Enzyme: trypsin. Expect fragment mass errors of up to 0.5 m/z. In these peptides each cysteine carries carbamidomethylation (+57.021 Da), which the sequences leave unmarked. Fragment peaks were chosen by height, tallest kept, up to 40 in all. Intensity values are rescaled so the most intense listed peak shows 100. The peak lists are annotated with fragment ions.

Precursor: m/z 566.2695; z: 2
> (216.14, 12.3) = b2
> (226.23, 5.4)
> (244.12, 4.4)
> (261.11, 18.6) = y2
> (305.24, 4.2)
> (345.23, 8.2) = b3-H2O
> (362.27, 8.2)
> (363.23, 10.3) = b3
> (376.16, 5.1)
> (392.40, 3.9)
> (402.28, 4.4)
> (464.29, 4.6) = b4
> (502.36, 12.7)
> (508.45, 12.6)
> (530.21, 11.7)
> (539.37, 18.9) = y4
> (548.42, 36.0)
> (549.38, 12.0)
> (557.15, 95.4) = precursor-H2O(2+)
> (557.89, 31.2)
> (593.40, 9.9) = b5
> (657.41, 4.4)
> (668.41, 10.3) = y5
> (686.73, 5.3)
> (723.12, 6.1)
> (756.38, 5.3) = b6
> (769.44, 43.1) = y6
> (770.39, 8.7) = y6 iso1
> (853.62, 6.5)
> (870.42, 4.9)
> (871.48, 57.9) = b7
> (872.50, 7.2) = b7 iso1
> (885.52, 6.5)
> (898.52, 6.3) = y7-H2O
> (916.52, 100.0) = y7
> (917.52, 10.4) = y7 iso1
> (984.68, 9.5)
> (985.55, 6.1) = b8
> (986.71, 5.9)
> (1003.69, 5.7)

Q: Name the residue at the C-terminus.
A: The residue is lysine (K).

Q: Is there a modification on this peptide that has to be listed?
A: None.

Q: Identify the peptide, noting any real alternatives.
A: SKFTEYDNK (99%)